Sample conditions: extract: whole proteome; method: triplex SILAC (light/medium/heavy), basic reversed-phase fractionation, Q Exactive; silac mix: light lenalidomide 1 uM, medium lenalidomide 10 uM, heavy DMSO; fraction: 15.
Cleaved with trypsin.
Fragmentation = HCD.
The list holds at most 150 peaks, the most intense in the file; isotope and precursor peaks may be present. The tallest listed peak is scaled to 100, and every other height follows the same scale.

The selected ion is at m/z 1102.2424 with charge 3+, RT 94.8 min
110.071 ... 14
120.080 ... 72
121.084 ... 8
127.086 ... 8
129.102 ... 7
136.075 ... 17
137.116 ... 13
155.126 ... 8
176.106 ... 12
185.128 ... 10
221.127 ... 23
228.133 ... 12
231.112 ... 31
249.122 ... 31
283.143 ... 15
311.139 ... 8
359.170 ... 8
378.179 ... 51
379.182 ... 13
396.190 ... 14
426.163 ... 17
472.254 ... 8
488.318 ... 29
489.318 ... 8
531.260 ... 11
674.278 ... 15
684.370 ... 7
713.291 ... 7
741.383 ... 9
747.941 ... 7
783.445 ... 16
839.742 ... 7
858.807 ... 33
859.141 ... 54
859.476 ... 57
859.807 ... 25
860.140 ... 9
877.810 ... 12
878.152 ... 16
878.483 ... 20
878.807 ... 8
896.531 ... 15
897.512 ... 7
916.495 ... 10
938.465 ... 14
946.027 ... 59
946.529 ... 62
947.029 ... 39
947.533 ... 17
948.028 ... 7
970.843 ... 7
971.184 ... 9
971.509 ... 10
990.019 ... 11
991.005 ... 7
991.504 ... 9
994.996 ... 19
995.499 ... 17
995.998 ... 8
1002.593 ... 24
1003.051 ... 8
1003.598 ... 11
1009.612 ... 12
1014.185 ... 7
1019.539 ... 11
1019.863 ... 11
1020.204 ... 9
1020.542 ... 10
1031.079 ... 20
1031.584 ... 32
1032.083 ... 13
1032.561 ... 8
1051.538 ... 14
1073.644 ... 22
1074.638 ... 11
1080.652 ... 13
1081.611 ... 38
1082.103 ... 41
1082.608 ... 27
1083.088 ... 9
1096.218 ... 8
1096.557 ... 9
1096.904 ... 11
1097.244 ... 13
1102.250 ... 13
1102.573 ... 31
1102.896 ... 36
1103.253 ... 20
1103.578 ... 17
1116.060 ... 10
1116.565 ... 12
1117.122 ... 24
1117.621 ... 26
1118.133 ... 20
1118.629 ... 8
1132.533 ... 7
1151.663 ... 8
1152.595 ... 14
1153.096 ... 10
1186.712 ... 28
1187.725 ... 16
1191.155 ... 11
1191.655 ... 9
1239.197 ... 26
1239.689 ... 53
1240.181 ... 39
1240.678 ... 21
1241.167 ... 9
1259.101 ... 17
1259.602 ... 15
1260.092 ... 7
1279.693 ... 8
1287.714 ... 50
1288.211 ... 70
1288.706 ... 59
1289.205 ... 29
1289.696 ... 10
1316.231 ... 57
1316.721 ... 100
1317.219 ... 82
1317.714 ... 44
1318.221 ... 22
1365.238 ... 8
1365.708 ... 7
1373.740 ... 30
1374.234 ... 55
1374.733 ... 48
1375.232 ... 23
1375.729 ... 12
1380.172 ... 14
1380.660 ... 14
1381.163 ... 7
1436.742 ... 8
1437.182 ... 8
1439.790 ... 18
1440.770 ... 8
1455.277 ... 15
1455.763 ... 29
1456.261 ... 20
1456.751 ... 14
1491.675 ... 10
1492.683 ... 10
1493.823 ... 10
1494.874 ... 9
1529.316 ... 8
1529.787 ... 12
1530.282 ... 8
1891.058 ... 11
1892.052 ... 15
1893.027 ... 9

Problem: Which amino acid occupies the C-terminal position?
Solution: Arginine, R.

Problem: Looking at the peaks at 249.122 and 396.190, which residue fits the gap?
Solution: The spacing comes out at 147.068. That corresponds to phenylalanine (F), residue mass 147.068.

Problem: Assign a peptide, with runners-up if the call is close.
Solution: FTFYDGPPFATGLPHYGHILAGTIKDIVTR (0.99)

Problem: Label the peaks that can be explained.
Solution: 120.080 (immonium F), 1288.211 (y(24)^2 13C), 946.529 (y(17)^2 13C), 1288.706 (y(24)^2 13C2), 946.027 (y(17)^2), 1316.231 (y(25)^2), 1374.234 (y(26)^2 13C), 1239.689 (y(23)^2 13C), 378.179 (b(3)-H2O), 1287.714 (y(24)^2), 1374.733 (y(26)^2 13C2), 947.029 (y(17)^2 13C2), 1240.181 (y(23)^2 13C2), 1081.611 (y(20)^2), 1031.584 (y(19)^2 13C), 249.122 (b(2)), 231.112 (b(2)-H2O), 1373.740 (y(26)^2), 1289.205 (y(24)^2 13C3), 488.318 (y(4)), 1186.712 (y(11)), 1117.621 (y(21)^2 13C), 1239.197 (y(23)^2), 1002.593 (y(9)), 1117.122 (y(21)^2), 221.127 (a(2)), 1375.232 (y(26)^2 13C3), 1073.644 (y(10)), 1240.678 (y(23)^2 13C3), 1031.079 (y(19)^2), 136.075 (immonium Y), 947.533 (y(17)^2 13C3), 426.163 (int(FYD)), 1187.725 (y(11) 13C), 1892.052 (y(17) 13C), 674.278 (b(5)), 283.143 (int(FY-CO)), 1455.277 (y(27)^2), 396.190 (b(3)), 110.071 (immonium H), 379.182 (b(3)-H2O 13C), 1032.083 (y(19)^2 13C2), 1003.598 (y(9) 13C), 1019.539 (y(28)^3), 1074.638 (y(10) 13C), 1891.058 (y(17)), 185.128 (int(LA)), 1096.557 (parent-H2O^3 13C), 311.139 (int(FY)), 1365.238 (y(26)-NH3^2), 489.318 (y(4) 13C), 121.084 (immonium F 13C), 1096.218 (parent-H2O^3), 713.291 (b(6)-H2O), 897.512 (y(16)^2)